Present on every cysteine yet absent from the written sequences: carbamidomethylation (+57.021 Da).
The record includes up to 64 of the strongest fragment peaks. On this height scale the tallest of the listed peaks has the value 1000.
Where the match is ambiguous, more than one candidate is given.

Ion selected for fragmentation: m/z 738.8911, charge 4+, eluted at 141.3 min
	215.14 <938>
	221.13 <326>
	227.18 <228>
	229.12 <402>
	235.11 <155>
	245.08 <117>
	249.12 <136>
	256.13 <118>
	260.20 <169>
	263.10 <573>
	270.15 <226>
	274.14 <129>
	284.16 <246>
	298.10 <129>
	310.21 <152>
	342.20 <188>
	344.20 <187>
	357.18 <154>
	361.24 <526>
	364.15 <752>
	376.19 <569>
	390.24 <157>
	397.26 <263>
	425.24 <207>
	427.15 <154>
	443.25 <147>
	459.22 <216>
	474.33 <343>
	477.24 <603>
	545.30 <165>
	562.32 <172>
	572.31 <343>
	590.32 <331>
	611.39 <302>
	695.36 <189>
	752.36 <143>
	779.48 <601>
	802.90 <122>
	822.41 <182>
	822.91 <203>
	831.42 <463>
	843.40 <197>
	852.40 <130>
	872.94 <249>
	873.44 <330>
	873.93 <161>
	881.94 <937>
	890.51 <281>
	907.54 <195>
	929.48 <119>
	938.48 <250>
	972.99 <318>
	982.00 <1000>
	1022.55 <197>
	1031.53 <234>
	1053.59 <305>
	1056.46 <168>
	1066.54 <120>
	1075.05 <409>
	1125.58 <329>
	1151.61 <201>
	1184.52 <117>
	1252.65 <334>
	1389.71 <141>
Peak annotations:
215.14 → b2
221.13 → int(TF-CO)
227.18 → int(LL)
229.12 → int(DL)
235.11 → int(FD-CO)
245.08 → int(ED)
249.12 → int(TF)
256.13 → int(SVS-H2O)
260.20 → y2
263.10 → int(FD)
274.14 → int(SVS)
342.20 → int(DLL)
344.20 → b3-H2O
361.24 → y3
364.15 → int(TFD)
376.19 → int(FDL)
390.24 → y7(2+)
443.25 → int(DLLT)
459.22 → b4-H2O
474.33 → y4
477.24 → b4
562.32 → a5
572.31 → b5-H2O
590.32 → b5
611.39 → y5
695.36 → y12(2+)
779.48 → y7
802.90 → y14(2+)
822.41 → y15-H2O(2+)
822.91 → y15-NH3(2+)
831.42 → y15(2+)
872.94 → y16-H2O(2+)
873.44 → y16-H2O(2+) 13C
881.94 → y16(2+)
890.51 → y8-NH3
907.54 → y8
929.48 → y17-H2O(2+)
938.48 → y17(2+)
972.99 → y18-H2O(2+)
982.00 → y18(2+)
1022.55 → y9
1031.53 → y19(2+)
1066.54 → y20-NH3(2+)
1075.05 → y20(2+)
1125.58 → y21(2+)
1151.61 → y10
1252.65 → y11
1389.71 → y12
Peptide: LTFDLLTSVSLTGTNHTEDQPAHLTLK - 99%
Chemical formula: C130H210N34O44; Theoretical neutral mass: 2951.5240 Da; Intensity explained: 84%; Bond coverage: 21 of 26; Protein match: Electron transfer flavoprotein-ubiquinone oxidoreductase, mitochondrial (let-721, Q11190); Species: Caenorhabditis elegans; Observed mass: 2951.535 Da; Order taken from the database: L1-T2, F3-D4, T14-N15, P21-A22, L26-K27

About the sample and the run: The study's record names Caenorhabditis elegans and Homo sapiens. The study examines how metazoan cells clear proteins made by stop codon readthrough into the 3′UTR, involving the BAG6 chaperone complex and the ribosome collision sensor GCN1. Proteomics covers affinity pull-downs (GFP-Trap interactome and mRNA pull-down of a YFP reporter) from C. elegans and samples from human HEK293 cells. The digestion used trypsin. The peptide ions were fragmented by HCD; the mass spectrometer was Q Exactive HF.